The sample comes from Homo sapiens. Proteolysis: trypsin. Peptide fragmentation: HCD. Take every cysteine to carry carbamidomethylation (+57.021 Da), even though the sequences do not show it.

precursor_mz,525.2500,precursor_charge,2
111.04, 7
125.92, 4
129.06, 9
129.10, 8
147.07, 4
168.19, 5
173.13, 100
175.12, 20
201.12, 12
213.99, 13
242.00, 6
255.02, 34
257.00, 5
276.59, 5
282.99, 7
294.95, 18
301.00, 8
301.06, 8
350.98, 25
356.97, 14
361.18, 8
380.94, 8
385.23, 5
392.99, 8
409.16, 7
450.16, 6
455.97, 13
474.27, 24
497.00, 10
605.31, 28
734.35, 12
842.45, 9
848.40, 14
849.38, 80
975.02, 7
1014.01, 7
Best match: SIN[Deamidated]EMLADR (confidence 90%)
Calculated monoisotopic mass: 1048.4859 Da | Error: -0.4 ppm | Intensity explained: 51% | Bonds covered: 6 of 8 | Protein's organism: Homo sapiens | Precursor neutral mass: 1048.485 Da | Order taken from the database: S1-I2, A7-D8
Explained peaks: a2 = 173.13 | y7 = 849.38 | y5 = 605.31 | y4 = 474.27 | y1 = 175.12 | b2 = 201.12 | y6 = 734.35 | y3 = 361.18